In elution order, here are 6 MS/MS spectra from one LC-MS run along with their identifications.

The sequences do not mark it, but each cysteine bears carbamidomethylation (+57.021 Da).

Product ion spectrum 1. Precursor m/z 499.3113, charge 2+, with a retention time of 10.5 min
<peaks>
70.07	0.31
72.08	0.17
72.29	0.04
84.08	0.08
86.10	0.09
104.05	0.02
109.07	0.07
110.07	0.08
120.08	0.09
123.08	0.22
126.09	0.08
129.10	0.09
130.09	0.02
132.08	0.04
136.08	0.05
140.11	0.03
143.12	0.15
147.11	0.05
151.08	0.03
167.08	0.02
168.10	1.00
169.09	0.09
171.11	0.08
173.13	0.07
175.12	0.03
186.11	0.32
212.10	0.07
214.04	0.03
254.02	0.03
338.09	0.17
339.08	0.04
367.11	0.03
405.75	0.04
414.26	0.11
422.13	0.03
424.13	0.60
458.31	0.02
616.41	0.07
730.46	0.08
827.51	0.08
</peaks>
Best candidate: VAPNSLLRK
Posterior probability: 99%
Formula: C44H80N14O12 | Intensity explained: 30% | Bond coverage: 4 of 8 | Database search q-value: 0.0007
Annotated peaks: 147.11 (y1) | 616.41 (y5) | 730.46 (y6) | 827.51 (y7) | 414.26 (y7^2) | 171.11 (b2) | 129.10 (y1-18) | 130.09 (y1-17) | 405.75 (y7-17^2) | 143.12 (a2) | 70.07 (immonium P) | 72.08 (immonium V) | 84.08 (immonium K-17) | 86.10 (immonium L/I)

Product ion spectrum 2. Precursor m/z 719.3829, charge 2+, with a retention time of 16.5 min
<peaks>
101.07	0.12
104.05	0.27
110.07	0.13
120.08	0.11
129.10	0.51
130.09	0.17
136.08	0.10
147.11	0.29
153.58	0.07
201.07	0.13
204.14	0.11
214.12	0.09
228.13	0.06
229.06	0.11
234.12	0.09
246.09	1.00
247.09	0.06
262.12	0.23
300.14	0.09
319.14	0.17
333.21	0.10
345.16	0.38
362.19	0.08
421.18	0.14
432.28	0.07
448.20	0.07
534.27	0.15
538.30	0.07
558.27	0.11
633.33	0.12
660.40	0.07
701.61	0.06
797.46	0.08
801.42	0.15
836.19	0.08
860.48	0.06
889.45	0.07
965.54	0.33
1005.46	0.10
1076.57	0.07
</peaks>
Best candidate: MNVQPAHDIVSVK
Posterior probability: 99%
Formula: C62H104N18O19S | Intensity explained: 69% | Bond coverage: 8 of 12 | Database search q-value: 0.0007
Annotated peaks: 147.11 (y1) | 333.21 (y3) | 432.28 (y4) | 660.40 (y6) | 797.46 (y7) | 965.54 (y9) | 246.09 (b2) | 345.16 (b3) | 129.10 (y1-18) | 130.09 (y1-17) | 1076.57 (y10-17) | 538.30 (y10-18^2) | 229.06 (b2-17) | 214.12 (int. NV) | 228.13 (int. VQ) | 421.18 (int. PAHD) | 534.27 (int. PAHDI) | 633.33 (int. PAHDIV) | 101.07 (immonium Q) | 104.05 (immonium M) | 110.07 (immonium H)

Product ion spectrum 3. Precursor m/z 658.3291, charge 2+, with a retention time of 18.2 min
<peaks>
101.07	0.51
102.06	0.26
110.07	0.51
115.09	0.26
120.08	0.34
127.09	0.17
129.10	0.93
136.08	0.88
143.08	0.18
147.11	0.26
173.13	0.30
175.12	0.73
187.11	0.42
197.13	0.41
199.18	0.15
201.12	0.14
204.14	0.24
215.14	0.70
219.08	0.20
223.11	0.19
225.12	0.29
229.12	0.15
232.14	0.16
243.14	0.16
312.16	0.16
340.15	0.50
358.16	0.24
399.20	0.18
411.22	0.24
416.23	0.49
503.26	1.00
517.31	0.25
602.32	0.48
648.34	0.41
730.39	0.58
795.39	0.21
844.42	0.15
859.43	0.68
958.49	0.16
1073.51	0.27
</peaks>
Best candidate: ELDVEQVSPSGR
Posterior probability: 99%
Formula: C54H90N16O22 | Intensity explained: 57% | Bond coverage: 9 of 11 | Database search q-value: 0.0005
Annotated peaks: 175.12 (y1) | 232.14 (y2) | 416.23 (y4) | 503.26 (y5) | 602.32 (y6) | 730.39 (y7) | 859.43 (y8) | 958.49 (y9) | 1073.51 (y10) | 243.14 (b2) | 358.16 (b3) | 399.20 (y4-17) | 225.12 (b2-18) | 340.15 (b3-18) | 795.39 (b7-18) | 102.06 (a1) | 215.14 (a2) | 187.11 (int. VS) | 201.12 (int. LD-28) | 229.12 (int. LD) | 101.07 (immonium Q)

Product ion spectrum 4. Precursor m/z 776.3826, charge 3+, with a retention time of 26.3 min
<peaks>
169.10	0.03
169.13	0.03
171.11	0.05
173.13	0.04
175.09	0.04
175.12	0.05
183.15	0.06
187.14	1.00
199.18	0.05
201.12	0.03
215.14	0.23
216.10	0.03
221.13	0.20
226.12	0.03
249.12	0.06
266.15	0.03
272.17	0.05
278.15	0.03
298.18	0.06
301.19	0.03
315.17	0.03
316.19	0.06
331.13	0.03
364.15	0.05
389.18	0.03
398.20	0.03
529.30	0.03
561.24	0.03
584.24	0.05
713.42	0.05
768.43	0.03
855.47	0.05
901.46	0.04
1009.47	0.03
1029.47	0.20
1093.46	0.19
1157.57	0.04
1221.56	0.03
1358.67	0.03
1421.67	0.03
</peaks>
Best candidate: TITFDTGGISLKPAENM[Oxidation]EQMK
Posterior probability: 90%
Formula: C99H163N25O35S2 | Intensity explained: 78% | Bond coverage: 6 of 20 | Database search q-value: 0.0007
Annotated peaks: 278.15 (y2) | 1093.46 (y9) | 1221.56 (y10) | 1421.67 (y12) | 215.14 (b2) | 316.19 (b3) | 389.18 (y3-17) | 1029.47 (y9-64) | 1157.57 (y10-64) | 298.18 (b3-18) | 187.14 (a2) | 169.10 (int. PA) | 171.11 (int. GI) | 173.13 (int. IS-28) | 201.12 (int. IS) | 216.10 (int. TGG) | 221.13 (int. TF-28) | 249.12 (int. TF) | 315.17 (int. GGIS) | 331.13 (int. DTGG) | 364.15 (int. TFD)

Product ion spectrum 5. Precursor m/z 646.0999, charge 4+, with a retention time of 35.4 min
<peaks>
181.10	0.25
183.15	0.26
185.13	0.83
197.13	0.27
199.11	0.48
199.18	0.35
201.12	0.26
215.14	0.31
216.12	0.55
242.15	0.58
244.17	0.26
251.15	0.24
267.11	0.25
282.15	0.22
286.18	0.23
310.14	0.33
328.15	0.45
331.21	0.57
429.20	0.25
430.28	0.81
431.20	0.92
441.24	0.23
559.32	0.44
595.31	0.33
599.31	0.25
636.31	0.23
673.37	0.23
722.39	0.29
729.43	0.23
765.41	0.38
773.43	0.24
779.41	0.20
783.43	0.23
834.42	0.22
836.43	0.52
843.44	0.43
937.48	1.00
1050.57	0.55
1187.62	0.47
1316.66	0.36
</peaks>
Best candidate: AITPTELGIGALQEHLTNYEVGVR
Posterior probability: 99%
Formula: C114H185N31O37 | Intensity explained: 73% | Bond coverage: 14 of 23 | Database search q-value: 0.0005
Annotated peaks: 331.21 (y3) | 430.28 (y4) | 559.32 (y5) | 722.39 (y6) | 836.43 (y7) | 937.48 (y8) | 1050.57 (y9) | 1187.62 (y10) | 1316.66 (y11) | 779.41 (y13^2) | 843.44 (y15^2) | 185.13 (b2) | 286.18 (b3) | 783.43 (b8) | 595.31 (b6-18) | 765.41 (b8-18) | 181.10 (int. TP-18) | 197.13 (int. IT-18) | 199.11 (int. TP) | 215.14 (int. IT) | 242.15 (int. LQ) | 251.15 (int. HL) | 267.11 (int. EH) | 310.14 (int. PTE-18) | 328.15 (int. PTE) | 429.20 (int. TPTE) | 441.24 (int. PTEL)

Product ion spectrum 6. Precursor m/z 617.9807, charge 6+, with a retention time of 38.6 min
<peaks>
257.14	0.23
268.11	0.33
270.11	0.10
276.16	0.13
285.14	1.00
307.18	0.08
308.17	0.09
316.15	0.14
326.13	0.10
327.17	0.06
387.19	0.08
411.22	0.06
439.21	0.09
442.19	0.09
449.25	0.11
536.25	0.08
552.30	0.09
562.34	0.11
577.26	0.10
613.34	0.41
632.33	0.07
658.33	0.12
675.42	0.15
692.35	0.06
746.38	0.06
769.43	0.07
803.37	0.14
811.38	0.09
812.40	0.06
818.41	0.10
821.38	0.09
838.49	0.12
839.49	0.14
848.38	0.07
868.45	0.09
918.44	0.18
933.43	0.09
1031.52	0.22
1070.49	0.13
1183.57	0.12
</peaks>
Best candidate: FHPGDFFKEPLPQTDVLIMGHILHDWNLEEK
Posterior probability: 90%
Formula: C173H252N42O47S | Intensity explained: 56% | Bond coverage: 12 of 30 | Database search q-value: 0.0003
Annotated peaks: 276.16 (y2) | 632.33 (y5) | 818.41 (y6) | 933.43 (y7) | 1070.49 (y8) | 1183.57 (y9) | 811.38 (y13^2) | 1031.52 (y17^2) | 285.14 (b2) | 439.21 (b4) | 848.38 (b7) | 658.33 (b11^2) | 387.19 (y3-18) | 812.40 (b14-18^2) | 257.14 (a2) | 270.11 (int. PGD) | 308.17 (int. GHI) | 316.15 (int. TDV) | 326.13 (int. MGH) | 327.17 (int. PQT) | 442.19 (int. PQTD)

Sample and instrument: Source organism: Nitrospira moscoviensis. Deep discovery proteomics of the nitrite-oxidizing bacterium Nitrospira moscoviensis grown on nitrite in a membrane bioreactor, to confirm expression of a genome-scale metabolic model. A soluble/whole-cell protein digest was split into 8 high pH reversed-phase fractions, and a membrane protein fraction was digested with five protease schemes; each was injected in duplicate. Digestion protease: trypsin. The instrument in this experiment was Q Exactive.